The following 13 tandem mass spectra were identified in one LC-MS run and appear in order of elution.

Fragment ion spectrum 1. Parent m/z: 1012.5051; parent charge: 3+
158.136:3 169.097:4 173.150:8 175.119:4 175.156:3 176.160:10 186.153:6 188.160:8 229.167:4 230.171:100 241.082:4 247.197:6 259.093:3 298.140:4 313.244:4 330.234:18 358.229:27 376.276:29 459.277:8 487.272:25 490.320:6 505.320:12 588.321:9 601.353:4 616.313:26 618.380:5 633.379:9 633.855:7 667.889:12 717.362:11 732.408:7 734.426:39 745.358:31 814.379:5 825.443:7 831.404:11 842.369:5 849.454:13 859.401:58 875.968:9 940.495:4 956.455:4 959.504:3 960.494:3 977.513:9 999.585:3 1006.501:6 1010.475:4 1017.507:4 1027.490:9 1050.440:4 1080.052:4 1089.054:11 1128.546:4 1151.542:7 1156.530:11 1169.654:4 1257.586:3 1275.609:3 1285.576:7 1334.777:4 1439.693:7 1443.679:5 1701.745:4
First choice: [TMT6plex]-QEEENPAEETGEEK[TMT6plex]QDTQEK[TMT6plex]
P(correct): 99%
Mass error: +3.7 ppm | Intensity explained: 83%
Assigned peaks:
- int PA, 169.097
- whole tag, 230.171
- int EE-H2O, 241.082
- int EE, 259.093
- int PAE, 298.140
- a1, 330.234
- b1, 358.229
- y1, 376.276
- a2, 459.277
- b2, 487.272
- y2, 505.320
- a3, 588.321
- int K[TMT6plex]QD, 601.353
- b3, 616.313
- y3, 633.379
- y7²⁺, 667.889
- a4, 717.362
- y8²⁺, 732.408
- y4, 734.426
- b4, 745.358
- y10²⁺, 825.443
- a5, 831.404
- b5-NH3, 842.369
- y5, 849.454
- b5, 859.401
- y11²⁺, 875.968
- y12²⁺, 940.495
- b6, 956.455
- y6-H2O, 959.504
- y6-NH3, 960.494
- y6, 977.513
- p-H2O³⁺, 1006.501
- b7, 1027.490
- y15-H2O²⁺, 1080.052
- y15²⁺, 1089.054
- a8, 1128.546
- b16²⁺, 1151.542
- b8, 1156.530
- b18-NH3²⁺, 1257.586
- b9, 1285.576
- y7, 1334.777
- b13, 1701.745

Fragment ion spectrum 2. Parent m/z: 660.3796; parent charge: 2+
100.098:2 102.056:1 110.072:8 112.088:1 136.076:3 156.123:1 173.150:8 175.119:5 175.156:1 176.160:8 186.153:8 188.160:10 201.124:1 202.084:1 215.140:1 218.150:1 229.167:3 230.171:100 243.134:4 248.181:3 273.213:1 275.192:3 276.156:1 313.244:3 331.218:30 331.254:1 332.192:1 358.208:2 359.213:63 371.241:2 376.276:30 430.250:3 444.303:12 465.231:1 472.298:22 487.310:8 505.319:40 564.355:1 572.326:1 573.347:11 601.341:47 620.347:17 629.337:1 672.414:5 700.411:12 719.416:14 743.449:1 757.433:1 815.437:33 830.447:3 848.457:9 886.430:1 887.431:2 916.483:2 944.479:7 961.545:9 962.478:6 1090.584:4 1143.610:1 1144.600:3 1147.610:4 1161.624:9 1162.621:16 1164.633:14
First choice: [TMT6plex]-EIEVDEK[TMT6plex]
P(correct): 99%
Mass error: +4.6 ppm | Intensity explained: 76%
Assigned peaks:
- imm. E, 102.056
- int IE-CO, 215.140
- whole tag, 230.171
- int IE, 243.134
- a1, 331.218
- b1, 359.213
- y1, 376.276
- a2, 444.303
- b2, 472.298
- y2-H2O, 487.310
- y2, 505.319
- a3, 573.347
- b3, 601.341
- y3, 620.347
- a4, 672.414
- b4, 700.411
- y4, 719.416
- b5, 815.437
- y5-H2O, 830.447
- y5, 848.457
- a6, 916.483
- b6, 944.479
- y6, 961.545

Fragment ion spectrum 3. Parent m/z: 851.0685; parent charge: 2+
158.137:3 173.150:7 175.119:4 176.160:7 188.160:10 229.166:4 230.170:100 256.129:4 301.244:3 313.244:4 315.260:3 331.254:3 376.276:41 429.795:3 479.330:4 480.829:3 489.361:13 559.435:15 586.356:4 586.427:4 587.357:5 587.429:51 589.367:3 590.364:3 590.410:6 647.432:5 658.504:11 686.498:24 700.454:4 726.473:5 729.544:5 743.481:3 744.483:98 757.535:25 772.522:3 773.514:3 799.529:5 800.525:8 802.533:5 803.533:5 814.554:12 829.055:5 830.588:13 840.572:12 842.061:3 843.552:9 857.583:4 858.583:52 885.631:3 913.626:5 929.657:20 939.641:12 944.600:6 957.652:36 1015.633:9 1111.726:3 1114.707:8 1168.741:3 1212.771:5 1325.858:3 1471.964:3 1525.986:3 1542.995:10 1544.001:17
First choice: [TMT6plex]-K[TMT6plex]VATVPGTLK[TMT6plex]
P(correct): 99%
Mass error: +3.3 ppm | Intensity explained: 78%
Assigned peaks:
- whole tag, 230.170
- int PGT, 256.129
- y1, 376.276
- b5²⁺, 479.330
- y2, 489.361
- a1, 559.435
- b1, 587.429
- y3, 590.410
- y4, 647.432
- a2, 658.504
- b2, 686.498
- y5-H2O, 726.473
- a3, 729.544
- y5, 744.483
- b3, 757.535
- a4, 830.588
- b4-H2O, 840.572
- p-H2O²⁺, 842.061
- y6, 843.552
- b4, 858.583
- a5, 929.657
- b5-H2O, 939.641
- y7, 944.600
- b5, 957.652
- y8, 1015.633
- b7, 1111.726
- y9, 1114.707
- b8, 1212.771
- b9, 1325.858

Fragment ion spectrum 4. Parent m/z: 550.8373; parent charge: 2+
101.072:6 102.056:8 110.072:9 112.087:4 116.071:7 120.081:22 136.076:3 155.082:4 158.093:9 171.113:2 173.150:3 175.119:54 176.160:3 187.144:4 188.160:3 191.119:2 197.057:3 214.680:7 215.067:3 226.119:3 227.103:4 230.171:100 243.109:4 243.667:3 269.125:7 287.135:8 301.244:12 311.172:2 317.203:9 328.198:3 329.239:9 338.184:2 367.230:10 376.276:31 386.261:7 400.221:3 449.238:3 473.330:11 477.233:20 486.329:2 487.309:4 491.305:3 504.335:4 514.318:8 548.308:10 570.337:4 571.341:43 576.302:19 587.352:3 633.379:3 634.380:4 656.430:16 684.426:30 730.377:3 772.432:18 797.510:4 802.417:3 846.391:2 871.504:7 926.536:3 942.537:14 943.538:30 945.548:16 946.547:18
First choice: [TMT6plex]-VGQGLIER
P(correct): 99%
Mass error: +4.4 ppm | Intensity explained: 51%
Assigned peaks:
- imm. Q, 101.072
- imm. E, 102.056
- imm. R-NH3, 112.087
- y1-NH3, 158.093
- y1, 175.119
- whole tag, 230.171
- int GQG, 243.109
- y2-NH3, 287.135
- a1, 301.244
- b1, 329.239
- b2, 386.261
- y3-NH3, 400.221
- a3, 486.329
- b3, 514.318
- b4, 571.341
- y5, 587.352
- a5, 656.430
- b5, 684.426
- y7, 772.432
- b6, 797.510

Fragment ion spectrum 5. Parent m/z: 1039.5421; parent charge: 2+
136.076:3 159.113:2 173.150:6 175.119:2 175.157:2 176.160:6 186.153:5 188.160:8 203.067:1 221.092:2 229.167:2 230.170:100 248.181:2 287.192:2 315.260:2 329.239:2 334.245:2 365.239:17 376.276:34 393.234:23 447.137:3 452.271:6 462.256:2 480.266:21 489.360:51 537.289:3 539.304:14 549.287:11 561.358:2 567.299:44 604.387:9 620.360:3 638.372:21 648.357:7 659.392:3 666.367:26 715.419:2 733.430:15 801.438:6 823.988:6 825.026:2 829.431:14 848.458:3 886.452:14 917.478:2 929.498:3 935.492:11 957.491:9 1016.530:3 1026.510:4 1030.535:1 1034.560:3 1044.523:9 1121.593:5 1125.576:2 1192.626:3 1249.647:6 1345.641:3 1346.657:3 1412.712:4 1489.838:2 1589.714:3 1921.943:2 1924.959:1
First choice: [TMT6plex]-YSSVYGASVSDEDLK[TMT6plex]
P(correct): 99%
Mass error: +3.6 ppm | Intensity explained: 88%
Assigned peaks:
- imm. Y, 136.076
- int SD, 203.067
- int YG, 221.092
- whole tag, 230.170
- a1, 365.239
- y1, 376.276
- b1, 393.234
- int SDED, 447.137
- a2, 452.271
- b2-H2O, 462.256
- b2, 480.266
- y2, 489.360
- a3, 539.304
- b3-H2O, 549.287
- b3, 567.299
- y3, 604.387
- a4, 638.372
- b4-H2O, 648.357
- b4, 666.367
- y4-H2O, 715.419
- y4, 733.430
- a5, 801.438
- b5, 829.431
- y5, 848.458
- b6, 886.452
- y6-H2O, 917.478
- a7, 929.498
- y6, 935.492
- b7, 957.491
- a8, 1016.530
- b8-H2O, 1026.510
- p-H2O²⁺, 1030.535
- y7, 1034.560
- b8, 1044.523
- y8, 1121.593
- b9-H2O, 1125.576
- y9, 1192.626
- y10, 1249.647
- b11, 1345.641
- y11, 1412.712
- b13, 1589.714

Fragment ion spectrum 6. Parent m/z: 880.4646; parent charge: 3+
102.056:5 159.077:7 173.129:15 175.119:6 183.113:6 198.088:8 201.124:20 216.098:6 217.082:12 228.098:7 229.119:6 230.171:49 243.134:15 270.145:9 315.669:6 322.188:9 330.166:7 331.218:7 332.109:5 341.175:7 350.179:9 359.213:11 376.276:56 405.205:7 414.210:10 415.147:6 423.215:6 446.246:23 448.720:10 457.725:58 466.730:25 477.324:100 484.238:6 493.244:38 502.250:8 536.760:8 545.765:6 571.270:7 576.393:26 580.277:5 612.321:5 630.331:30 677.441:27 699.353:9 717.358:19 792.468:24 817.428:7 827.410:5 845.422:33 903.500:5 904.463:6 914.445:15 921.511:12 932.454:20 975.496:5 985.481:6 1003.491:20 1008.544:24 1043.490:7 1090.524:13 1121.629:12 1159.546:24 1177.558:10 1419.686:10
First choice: [TMT6plex]-ESPSSQSASSLEVLSEDTVTK[TMT6plex]
P(correct): 99%
Mass error: +4.9 ppm | Intensity explained: 74%
Assigned peaks:
- imm. E, 102.056
- int SA, 159.077
- int SL-CO, 173.129
- int SL-H2O, 183.113
- int SQ-H2O, 198.088
- int SL, 201.124
- int SQ, 216.098
- int SE, 217.082
- int EV, 229.119
- whole tag, 230.171
- int LE, 243.134
- int SLE, 330.166
- a1, 331.218
- int SED, 332.109
- b1, 359.213
- y1, 376.276
- b2, 446.246
- y2, 477.324
- y3, 576.393
- b4-H2O, 612.321
- b4, 630.331
- y4, 677.441
- b5-H2O, 699.353
- b5, 717.358
- y5, 792.468
- a6, 817.428
- b6-H2O, 827.410
- b6, 845.422
- y6-H2O, 903.500
- a7, 904.463
- b7-H2O, 914.445
- y6, 921.511
- b7, 932.454
- a8, 975.496
- b8-H2O, 985.481
- b8, 1003.491
- y7, 1008.544
- b9, 1090.524
- y8, 1121.629
- b10-H2O, 1159.546
- b10, 1177.558
- b12, 1419.686

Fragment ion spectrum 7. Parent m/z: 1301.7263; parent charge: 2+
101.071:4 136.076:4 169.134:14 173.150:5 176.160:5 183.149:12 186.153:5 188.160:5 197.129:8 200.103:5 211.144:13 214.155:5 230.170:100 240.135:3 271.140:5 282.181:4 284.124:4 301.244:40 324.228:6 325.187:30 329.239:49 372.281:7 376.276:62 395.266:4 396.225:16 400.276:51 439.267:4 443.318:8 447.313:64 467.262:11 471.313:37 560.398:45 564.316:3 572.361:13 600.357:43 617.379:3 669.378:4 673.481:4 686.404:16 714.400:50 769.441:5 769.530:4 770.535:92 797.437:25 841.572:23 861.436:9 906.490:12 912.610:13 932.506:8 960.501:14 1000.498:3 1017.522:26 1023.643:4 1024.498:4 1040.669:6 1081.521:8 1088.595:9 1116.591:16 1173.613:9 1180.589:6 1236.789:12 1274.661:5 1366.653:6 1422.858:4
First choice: [TMT6plex]-VAAENM[Oxidation]YGVGEPVQAAPIIAK[TMT6plex]
P(correct): 99%
Mass error: +5.3 ppm | Intensity explained: 93%
Assigned peaks:
- imm. Q, 101.071
- imm. Y, 136.076
- int PV-CO, 169.134
- int PI-CO, 183.149
- int PV, 197.129
- int QA, 200.103
- int PI, 211.144
- whole tag, 230.170
- int AAP, 240.135
- int QAA, 271.140
- int API, 282.181
- int GEP, 284.124
- a1, 301.244
- int PII, 324.228
- int PVQ, 325.187
- b1, 329.239
- a2, 372.281
- y1, 376.276
- int APII, 395.266
- int PVQA, 396.225
- b2, 400.276
- a3, 443.318
- y2, 447.313
- int PVQAA, 467.262
- b3, 471.313
- y3, 560.398
- int PVQAAP, 564.316
- a4, 572.361
- b4, 600.357
- y4, 673.481
- a5, 686.404
- b5, 714.400
- y5, 770.535
- b6-CH4SO, 797.437
- y6, 841.572
- b6, 861.436
- y7, 912.610
- b7-CH4SO, 960.501
- b8-CH4SO, 1017.522
- y8-NH3, 1023.643
- b7, 1024.498
- y8, 1040.669
- b8, 1081.521
- b9-CH4SO, 1116.591
- b10-CH4SO, 1173.613
- b9, 1180.589
- y10, 1236.789
- b11, 1366.653
- y12, 1422.858

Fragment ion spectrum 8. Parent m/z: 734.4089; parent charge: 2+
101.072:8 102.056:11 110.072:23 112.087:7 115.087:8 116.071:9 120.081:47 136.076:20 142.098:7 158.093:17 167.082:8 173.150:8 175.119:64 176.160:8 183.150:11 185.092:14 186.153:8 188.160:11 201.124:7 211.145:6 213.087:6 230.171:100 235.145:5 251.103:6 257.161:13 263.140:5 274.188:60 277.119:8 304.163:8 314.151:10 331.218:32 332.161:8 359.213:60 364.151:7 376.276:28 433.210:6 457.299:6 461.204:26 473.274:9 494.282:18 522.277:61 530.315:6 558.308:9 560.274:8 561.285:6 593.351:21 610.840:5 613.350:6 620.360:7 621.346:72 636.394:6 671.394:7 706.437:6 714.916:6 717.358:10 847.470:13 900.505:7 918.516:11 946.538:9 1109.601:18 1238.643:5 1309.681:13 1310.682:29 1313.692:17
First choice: [TMT6plex]-EYVLPSFEVR
P(correct): 99%
Mass error: +4.1 ppm | Intensity explained: 74%
Assigned peaks:
- imm. E, 102.056
- imm. R-NH3, 112.087
- imm. F, 120.081
- imm. Y, 136.076
- y1-NH3, 158.093
- int PS-H2O, 167.082
- y1, 175.119
- int LP-CO, 183.150
- int PS, 185.092
- int LP, 211.145
- whole tag, 230.171
- int YV-CO, 235.145
- y2-NH3, 257.161
- int YV, 263.140
- y2, 274.188
- int FE, 277.119
- int PSF-H2O, 314.151
- a1, 331.218
- int PSF, 332.161
- b1, 359.213
- int SFE, 364.151
- int PSFE, 461.204
- int YVLP, 473.274
- a2, 494.282
- b2, 522.277
- int PSFEV, 560.274
- a3, 593.351
- b3, 621.346
- y6-NH3, 717.358
- y7, 847.470
- b6-H2O, 900.505
- b6, 918.516
- y8, 946.538
- y9, 1109.601

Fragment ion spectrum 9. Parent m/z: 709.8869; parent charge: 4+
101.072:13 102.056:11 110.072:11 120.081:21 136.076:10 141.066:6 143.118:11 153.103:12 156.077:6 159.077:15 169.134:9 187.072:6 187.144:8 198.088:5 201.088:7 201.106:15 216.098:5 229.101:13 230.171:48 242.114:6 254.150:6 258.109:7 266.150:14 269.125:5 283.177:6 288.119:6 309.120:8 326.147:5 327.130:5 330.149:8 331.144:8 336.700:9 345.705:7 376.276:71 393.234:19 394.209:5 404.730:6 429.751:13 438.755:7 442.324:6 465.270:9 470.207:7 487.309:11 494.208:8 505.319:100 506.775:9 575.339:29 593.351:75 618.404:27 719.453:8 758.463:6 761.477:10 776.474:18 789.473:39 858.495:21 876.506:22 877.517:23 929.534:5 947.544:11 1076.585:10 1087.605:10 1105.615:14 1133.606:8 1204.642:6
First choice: [TMT6plex]-YLSPVSAEGAQGGTIAPMTGTIEK[TMT6plex]
P(correct): 99%
Mass error: +3.2 ppm | Intensity explained: 76%
Assigned peaks:
- imm. Q, 101.072
- imm. E, 102.056
- imm. Y, 136.076
- int SA-H2O, 141.066
- int SA, 159.077
- int EG, 187.072
- int GGT-H2O, 198.088
- int AE, 201.088
- int PM-CO, 201.106
- int GGT, 216.098
- int PM, 229.101
- whole tag, 230.171
- int AEG, 258.109
- int SAE, 288.119
- int PMT, 330.149
- y1, 376.276
- b1, 393.234
- y2-H2O, 487.309
- y2, 505.319
- b3-H2O, 575.339
- b3, 593.351
- y3, 618.404
- y4, 719.453
- y5-H2O, 758.463
- a5, 761.477
- y5, 776.474
- b5, 789.473
- b6-H2O, 858.495
- b6, 876.506
- y6, 877.517
- b7-H2O, 929.534
- b7, 947.544
- b8, 1076.585
- y8-H2O, 1087.605
- y8, 1105.615
- b9, 1133.606
- b10, 1204.642

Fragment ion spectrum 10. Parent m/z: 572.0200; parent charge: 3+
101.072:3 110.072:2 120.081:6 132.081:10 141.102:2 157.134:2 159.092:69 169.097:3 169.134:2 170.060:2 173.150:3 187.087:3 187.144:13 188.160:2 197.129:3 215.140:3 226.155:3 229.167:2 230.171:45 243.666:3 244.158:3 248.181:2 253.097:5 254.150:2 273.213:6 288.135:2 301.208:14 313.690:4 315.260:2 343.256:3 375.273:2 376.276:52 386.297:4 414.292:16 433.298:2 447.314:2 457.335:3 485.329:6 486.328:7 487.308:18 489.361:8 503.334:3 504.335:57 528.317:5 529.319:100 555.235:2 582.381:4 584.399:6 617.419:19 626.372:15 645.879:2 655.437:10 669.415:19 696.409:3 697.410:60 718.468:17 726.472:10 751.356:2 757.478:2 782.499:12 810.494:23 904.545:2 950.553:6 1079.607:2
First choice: [TMT6plex]-ALDPALWTIQK[TMT6plex]
P(correct): 99%
Mass error: +8.8 ppm | Intensity explained: 81%
Assigned peaks:
- imm. Q, 101.072
- int PA-CO, 141.102
- imm. W, 159.092
- int PA, 169.097
- int TI-CO, 187.144
- int TI-H2O, 197.129
- int TI, 215.140
- whole tag, 230.171
- y2-NH3²⁺, 244.158
- a1, 273.213
- int WT, 288.135
- b1, 301.208
- y1, 376.276
- a2, 386.297
- b2, 414.292
- y2-H2O, 486.328
- y2-NH3, 487.308
- y2, 504.335
- b3, 529.319
- y3, 617.419
- b4, 626.372
- a5, 669.415
- b5, 697.410
- y4, 718.468
- a6, 782.499
- b6, 810.494
- y5, 904.545
- b8-H2O, 1079.607
Likely also present: [TMT6plex]-LAAVAAINAAIQK[TMT6plex] (3+), giving b3 485.329, b4 584.399, b5 655.437, b6 726.472

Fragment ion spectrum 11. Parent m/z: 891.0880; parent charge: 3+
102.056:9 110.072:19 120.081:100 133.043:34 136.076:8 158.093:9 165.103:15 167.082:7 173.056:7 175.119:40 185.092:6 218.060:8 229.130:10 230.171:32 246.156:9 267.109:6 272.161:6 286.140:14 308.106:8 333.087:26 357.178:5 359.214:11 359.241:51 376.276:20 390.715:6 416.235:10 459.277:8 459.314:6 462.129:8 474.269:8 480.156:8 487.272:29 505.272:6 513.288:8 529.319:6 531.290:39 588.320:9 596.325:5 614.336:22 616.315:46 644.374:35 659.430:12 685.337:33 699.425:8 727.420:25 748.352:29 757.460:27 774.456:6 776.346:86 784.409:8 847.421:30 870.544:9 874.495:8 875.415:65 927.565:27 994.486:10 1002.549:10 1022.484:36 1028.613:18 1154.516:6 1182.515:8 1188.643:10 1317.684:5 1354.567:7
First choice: [TMT6plex]-EGAEC[Carbamidomethyl]VFC[Carbamidomethyl]GDEC[Carbamidomethyl]TGLLLGDLAR
P(correct): 99%
Mass error: +4.9 ppm | Intensity explained: 79%
Assigned peaks:
- imm. E, 102.056
- imm. F, 120.081
- imm. C(cam), 133.043
- y1-NH3, 158.093
- int GD, 173.056
- y1, 175.119
- int C[Carbamidomethyl]G, 218.060
- y2-NH3, 229.130
- whole tag, 230.171
- y2, 246.156
- int TGL, 272.161
- int LGD, 286.140
- int FC[Carbamidomethyl], 308.106
- int C[Carbamidomethyl]GD, 333.087
- int GDLA, 357.178
- b1, 359.214
- y3, 359.241
- b2, 416.235
- a3, 459.277
- int C[Carbamidomethyl]GDE, 462.129
- y4, 474.269
- int FC[Carbamidomethyl]GD, 480.156
- b3, 487.272
- y5, 531.290
- a4, 588.320
- b4, 616.315
- y6, 644.374
- a5, 748.352
- y7, 757.460
- b5, 776.346
- a6, 847.421
- y8, 870.544
- b6, 875.415
- y9, 927.565
- a7, 994.486
- b7, 1022.484
- y10, 1028.613
- a8, 1154.516
- b8, 1182.515
- y11, 1188.643
- y12, 1317.684
- b10, 1354.567

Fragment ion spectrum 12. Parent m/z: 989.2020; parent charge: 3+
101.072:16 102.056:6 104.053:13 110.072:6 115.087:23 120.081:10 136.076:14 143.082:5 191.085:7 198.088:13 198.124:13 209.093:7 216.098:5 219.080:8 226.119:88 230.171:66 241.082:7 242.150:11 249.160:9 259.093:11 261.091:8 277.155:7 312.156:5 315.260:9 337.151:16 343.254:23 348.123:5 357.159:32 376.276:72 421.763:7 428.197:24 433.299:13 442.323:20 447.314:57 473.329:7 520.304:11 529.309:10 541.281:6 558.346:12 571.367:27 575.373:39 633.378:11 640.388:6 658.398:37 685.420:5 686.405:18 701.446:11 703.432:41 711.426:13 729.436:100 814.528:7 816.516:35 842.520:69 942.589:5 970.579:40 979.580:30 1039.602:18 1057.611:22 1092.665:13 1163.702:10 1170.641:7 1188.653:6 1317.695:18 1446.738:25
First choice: [TMT6plex]-LVESAIQSMEEPQMALYLQQAK[TMT6plex]
P(correct): 99%
Mass error: +4.6 ppm | Intensity explained: 90%
Assigned peaks:
- imm. Q, 101.072
- imm. E, 102.056
- imm. M, 104.053
- imm. Y, 136.076
- int SM-CO, 191.085
- int QS-H2O, 198.088
- int PQ-CO, 198.124
- int QS, 216.098
- int SM, 219.080
- int PQ, 226.119
- whole tag, 230.171
- int EE-H2O, 241.082
- int IQ, 242.150
- int LY-CO, 249.160
- int EE, 259.093
- int ME, 261.091
- int LY, 277.155
- a1, 315.260
- b1, 343.254
- int SME, 348.123
- int PQM, 357.159
- y1, 376.276
- int PQMA, 428.197
- b2, 442.323
- y2, 447.314
- int PQMAL, 541.281
- y3-NH3, 558.346
- b3, 571.367
- y3, 575.373
- b4-H2O, 640.388
- b4, 658.398
- y4-H2O, 685.420
- y4-NH3, 686.405
- a5, 701.446
- y4, 703.432
- b5-H2O, 711.426
- b5, 729.436
- a6, 814.528
- y5, 816.516
- b6, 842.520
- a7, 942.589
- b7, 970.579
- y6, 979.580
- b8-H2O, 1039.602
- b8, 1057.611
- y7, 1092.665
- y8, 1163.702
- b9-H2O, 1170.641
- b9, 1188.653
- b10, 1317.695
- b11, 1446.738

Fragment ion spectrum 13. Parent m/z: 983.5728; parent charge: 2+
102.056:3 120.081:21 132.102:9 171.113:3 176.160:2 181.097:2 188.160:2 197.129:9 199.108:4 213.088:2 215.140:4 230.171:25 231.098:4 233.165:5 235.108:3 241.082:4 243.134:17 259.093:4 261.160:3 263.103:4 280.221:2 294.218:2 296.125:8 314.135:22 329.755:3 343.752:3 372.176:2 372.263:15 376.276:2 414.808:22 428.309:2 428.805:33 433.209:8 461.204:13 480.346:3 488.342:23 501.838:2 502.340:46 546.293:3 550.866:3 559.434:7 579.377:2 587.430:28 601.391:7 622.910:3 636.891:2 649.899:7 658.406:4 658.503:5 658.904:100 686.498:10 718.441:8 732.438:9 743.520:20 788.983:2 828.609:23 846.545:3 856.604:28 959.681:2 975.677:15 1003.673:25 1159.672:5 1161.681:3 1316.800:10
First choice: [TMT6plex]-K[TMT6plex]VGLFPTDFLEEI
P(correct): 99%
Mass error: +4.2 ppm | Intensity explained: 67%
Assigned peaks:
- imm. E, 102.056
- imm. F, 120.081
- y1, 132.102
- int GL, 171.113
- int PT-H2O, 181.097
- int PT, 199.108
- whole tag, 230.171
- int EE-CO, 231.098
- int LF-CO, 233.165
- int DF-CO, 235.108
- int EE-H2O, 241.082
- y2-H2O, 243.134
- int EE, 259.093
- int LF, 261.160
- int DF, 263.103
- int PTD-H2O, 296.125
- int PTD, 314.135
- y3-H2O, 372.176
- int FPTD, 461.204
- b6²⁺, 550.866
- a1, 559.434
- b1, 587.430
- b7²⁺, 601.391
- b8-H2O²⁺, 649.899
- a2, 658.503
- b8²⁺, 658.904
- b2, 686.498
- b9²⁺, 732.438
- b3, 743.520
- b10²⁺, 788.983
- a4, 828.609
- b4, 856.604
- a5, 975.677
- b5, 1003.673
- b8, 1316.800

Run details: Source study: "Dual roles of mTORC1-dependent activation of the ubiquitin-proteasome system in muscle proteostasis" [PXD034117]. Sample species: Mus musculus. Sample conditions: material: skeletal muscle. Digestion of the proteins employed trypsin. Instrument = Q Exactive HF.